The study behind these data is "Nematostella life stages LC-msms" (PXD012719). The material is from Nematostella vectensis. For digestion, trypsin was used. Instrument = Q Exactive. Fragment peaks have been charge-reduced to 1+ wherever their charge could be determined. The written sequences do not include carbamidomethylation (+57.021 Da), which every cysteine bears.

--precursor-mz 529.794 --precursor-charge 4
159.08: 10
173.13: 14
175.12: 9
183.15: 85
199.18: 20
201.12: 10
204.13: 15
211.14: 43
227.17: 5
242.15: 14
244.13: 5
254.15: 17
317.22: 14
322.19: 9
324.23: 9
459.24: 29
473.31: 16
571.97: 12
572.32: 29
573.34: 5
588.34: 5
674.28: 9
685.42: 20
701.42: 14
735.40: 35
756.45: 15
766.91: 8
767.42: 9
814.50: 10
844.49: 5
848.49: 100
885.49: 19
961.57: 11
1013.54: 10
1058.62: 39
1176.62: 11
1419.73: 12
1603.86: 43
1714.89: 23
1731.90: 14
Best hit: ASLLQALDKYQEALLHFR - confident
Chemical formula: C97H154N26O27 | Calculated mass: 2115.1477 Da | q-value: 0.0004 | Source protein: Anaphase-promoting complex subunit 7 (NEMVEDRAFT_v1g105061, A7S518) | Measured neutral mass: 2115.147 Da | Order not fixed by the main ion series: A1-S2, D8-K9
Annotated peaks: y1 (175.12); y2 (322.19); y3 (459.24); y4 (572.32); y5 (685.42); y6 (756.45); y7 (885.49); y8 (1013.54); y9 (1176.62); y11 (1419.73); y12++ (766.91); y13 (1603.86); y14 (1731.90); b2 (159.08); y14-NH3 (1714.89); b3-H2O (254.15); y12++ isotope (767.42)